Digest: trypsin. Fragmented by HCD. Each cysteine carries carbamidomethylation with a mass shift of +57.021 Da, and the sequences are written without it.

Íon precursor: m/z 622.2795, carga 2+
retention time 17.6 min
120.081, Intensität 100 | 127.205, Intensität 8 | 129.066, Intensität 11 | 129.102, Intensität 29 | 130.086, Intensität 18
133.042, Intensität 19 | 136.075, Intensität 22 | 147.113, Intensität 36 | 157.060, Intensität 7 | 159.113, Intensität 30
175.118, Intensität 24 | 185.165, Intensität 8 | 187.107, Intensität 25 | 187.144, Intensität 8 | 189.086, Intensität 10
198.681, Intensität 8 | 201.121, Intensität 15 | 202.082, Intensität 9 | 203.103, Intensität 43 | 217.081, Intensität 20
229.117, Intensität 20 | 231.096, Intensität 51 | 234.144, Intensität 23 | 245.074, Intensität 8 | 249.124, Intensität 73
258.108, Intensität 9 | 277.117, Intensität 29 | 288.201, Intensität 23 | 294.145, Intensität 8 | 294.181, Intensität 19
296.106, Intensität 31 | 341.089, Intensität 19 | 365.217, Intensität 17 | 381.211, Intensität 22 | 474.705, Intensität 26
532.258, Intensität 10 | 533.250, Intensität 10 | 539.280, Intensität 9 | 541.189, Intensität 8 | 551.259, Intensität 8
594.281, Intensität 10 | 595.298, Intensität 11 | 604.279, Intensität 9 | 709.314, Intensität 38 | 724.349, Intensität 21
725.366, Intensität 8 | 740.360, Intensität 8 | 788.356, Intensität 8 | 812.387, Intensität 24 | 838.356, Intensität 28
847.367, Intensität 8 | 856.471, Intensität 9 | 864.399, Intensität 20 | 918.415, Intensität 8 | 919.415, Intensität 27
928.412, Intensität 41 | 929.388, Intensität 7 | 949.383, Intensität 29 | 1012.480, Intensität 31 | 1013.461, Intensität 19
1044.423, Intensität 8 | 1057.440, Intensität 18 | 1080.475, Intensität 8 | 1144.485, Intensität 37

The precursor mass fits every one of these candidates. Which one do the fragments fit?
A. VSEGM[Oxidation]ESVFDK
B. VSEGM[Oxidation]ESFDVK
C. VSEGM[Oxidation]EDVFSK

C. The matched b and y ions number 7 for A, 7 for B and 9 for C.

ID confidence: very strong, 99%
Fragment annotation: {"immonium F": 120.081, "y1-H2O": 129.102, "y1-NH3": 130.086, "y1": 147.113, "a2": 159.113, "b2": 187.107, "y2": 234.144, "y3": 381.211, "y5": 595.298, "y6": 724.349, "y8": 928.412, "y9": 1057.440, "y10-CH4SO": 1080.475, "y10": 1144.485}